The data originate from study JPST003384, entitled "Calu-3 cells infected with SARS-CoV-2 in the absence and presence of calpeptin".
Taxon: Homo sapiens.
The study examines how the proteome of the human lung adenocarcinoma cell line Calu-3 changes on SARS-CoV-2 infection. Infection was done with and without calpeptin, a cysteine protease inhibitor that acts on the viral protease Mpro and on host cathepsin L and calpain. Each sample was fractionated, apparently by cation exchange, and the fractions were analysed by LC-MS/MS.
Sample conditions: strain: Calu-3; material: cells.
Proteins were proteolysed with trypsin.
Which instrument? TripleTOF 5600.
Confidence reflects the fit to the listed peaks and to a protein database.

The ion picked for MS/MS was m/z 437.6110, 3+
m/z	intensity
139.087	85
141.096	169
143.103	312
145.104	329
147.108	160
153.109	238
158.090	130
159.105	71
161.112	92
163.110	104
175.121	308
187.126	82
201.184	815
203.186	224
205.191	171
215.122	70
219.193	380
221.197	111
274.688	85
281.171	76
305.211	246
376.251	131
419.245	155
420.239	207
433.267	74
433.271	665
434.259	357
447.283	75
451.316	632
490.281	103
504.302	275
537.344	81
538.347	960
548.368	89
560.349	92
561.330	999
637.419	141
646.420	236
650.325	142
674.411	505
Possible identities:
- (itraq8)-QAGLVSK(itraq8) 0.99
Modified residues: an iTRAQ 8-plex tag on the N-terminus and an iTRAQ 8-plex tag on K7
Calculated mass: 1309.8179 Da
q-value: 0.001
From protein: Enoyl-CoA hydratase, mitochondrial (ECHS1, P30084)
Location: 205-211
Order taken from the database: none
Assigned peaks: 561.330 [b(3)], 538.347 [y(2)], 433.271 [b(1)], 451.316 [y(1)], 674.411 [b(4)], 504.302 [b(2)], 305.211 [intact tag], 646.420 [a(4)], 637.419 [y(3)]